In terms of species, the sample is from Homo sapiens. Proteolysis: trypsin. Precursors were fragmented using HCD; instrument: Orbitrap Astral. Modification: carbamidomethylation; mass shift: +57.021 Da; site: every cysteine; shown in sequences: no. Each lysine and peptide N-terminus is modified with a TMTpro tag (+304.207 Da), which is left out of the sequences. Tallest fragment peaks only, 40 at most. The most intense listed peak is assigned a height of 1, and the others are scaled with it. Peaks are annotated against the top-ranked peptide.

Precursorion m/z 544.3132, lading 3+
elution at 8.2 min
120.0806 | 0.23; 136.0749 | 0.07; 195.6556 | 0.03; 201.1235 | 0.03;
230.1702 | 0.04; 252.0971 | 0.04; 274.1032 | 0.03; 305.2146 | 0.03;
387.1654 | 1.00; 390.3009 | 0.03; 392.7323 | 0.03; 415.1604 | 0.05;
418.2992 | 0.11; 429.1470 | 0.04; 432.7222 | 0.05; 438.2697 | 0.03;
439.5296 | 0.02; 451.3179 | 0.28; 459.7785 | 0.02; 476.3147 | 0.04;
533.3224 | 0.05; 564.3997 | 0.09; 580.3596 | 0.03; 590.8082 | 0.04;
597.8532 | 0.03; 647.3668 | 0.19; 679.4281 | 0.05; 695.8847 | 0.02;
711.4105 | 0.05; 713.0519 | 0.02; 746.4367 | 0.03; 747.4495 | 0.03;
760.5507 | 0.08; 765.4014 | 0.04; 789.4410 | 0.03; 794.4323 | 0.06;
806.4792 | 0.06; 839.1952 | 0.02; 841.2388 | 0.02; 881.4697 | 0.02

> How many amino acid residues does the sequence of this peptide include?
9 residues long.

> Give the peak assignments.
451.3179 = y1; 564.3997 = y2; 679.4281 = y3; 418.2992 = b1; 533.3224 = b2; 647.3668 = b3; 794.4323 = b4; 881.4697 = b5; 390.3009 = a1; 274.1032 = int SAD; 120.0806 = immonium F; 305.2146 = intact tag

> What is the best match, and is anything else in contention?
{"IN[Deamidated]NFSADIK": "95%"}

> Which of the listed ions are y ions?
y1, y2 and y3.